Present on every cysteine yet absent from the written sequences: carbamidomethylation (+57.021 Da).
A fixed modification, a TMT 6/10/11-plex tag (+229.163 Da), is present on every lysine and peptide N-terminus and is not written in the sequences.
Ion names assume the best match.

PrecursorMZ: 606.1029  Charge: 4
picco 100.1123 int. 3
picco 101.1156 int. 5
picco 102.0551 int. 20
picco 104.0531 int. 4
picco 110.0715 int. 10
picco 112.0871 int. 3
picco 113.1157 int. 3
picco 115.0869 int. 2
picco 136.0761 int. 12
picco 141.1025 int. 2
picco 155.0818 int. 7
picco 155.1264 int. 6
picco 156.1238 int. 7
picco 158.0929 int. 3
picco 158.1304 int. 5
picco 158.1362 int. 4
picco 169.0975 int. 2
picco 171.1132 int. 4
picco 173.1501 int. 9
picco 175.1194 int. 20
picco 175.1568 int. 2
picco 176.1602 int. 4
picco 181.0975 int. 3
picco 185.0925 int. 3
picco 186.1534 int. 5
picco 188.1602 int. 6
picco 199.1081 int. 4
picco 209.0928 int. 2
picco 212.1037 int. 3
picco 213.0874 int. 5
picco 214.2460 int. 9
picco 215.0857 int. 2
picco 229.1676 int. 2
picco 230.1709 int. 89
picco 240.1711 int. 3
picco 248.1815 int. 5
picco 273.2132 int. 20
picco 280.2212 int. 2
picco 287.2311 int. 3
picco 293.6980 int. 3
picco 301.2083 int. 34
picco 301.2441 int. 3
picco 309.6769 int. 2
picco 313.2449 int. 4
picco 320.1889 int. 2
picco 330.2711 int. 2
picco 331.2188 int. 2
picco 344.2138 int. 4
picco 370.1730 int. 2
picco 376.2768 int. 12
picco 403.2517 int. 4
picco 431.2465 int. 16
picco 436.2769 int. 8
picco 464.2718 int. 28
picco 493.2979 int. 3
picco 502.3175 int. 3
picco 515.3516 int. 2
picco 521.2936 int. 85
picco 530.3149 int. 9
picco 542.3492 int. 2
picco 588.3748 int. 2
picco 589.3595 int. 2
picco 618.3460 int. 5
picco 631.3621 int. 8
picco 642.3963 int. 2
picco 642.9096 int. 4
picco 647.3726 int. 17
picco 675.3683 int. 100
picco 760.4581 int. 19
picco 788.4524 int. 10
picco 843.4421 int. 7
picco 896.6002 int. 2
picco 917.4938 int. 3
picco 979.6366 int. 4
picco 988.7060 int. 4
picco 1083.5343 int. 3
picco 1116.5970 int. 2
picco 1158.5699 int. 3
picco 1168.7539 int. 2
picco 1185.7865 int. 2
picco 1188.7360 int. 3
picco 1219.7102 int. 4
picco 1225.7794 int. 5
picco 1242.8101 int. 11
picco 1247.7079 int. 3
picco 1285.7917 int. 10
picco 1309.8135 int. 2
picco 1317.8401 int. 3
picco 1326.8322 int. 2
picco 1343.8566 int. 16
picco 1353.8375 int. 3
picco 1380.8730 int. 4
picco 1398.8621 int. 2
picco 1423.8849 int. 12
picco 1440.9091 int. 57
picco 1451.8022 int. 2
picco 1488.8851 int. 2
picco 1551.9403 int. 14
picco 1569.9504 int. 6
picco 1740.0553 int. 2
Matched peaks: 175.1194: y1, 988.7060: y4, 436.2769: y7+++, 301.2083: b1, 464.2718: b2, 521.2936: b3, 618.3460: b4, 675.3683: b5, 788.4524: b6, 917.4938: b7, 158.0929: y1-NH3, 515.3516: y2-NH3, 1185.7865: y6-CH4SO, 1242.8101: y7-CH4SO, 1343.8566: y8-CH4SO, 1440.9091: y9-CH4SO, 1569.9504: y10-CH4SO, 1740.0553: y12-CH4SO, 273.2132: a1, 493.2979: a3, 647.3726: a5, 760.4581: a6, 212.1037: internal GPG, 370.1730: internal PTGN, 102.0551: immonium E, 104.0531: immonium M, 112.0871: immonium R-NH3, 136.0761: immonium Y, 230.1709: tag ion
Proposed peptide: AYGPGIEPTGNM[+15.9949]VKKR (confident)
Chemical formula: C99[13C]12H184N25[15N]3O29S | Bonds covered: 10 of 15 | Species: Homo sapiens | Order taken from the database: P8-T9, G10-M12, V13-K15

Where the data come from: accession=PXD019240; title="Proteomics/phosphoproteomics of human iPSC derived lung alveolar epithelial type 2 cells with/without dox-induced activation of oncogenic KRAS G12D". In terms of species, the sample is from Homo sapiens. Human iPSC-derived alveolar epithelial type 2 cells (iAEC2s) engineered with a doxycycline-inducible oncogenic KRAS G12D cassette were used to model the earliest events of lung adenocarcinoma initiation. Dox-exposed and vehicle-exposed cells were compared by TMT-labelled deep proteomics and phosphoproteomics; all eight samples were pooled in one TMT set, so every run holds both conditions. Sample conditions: strain: iPSC line with NKX2-1 GFP and SFTPC tdTomato reporters; material: iPSC-derived alveolar epithelial type 2 cells; genotype: doxycycline-inducible KRAS G12D in AAVS1; extract: whole proteome; tmt mix: doxycycline vs vehicle. Proteins were proteolysed with trypsin. MS used: Q Exactive HF-X. Where isotope peaks gave a fragment's charge, it was converted to its singly charged m/z.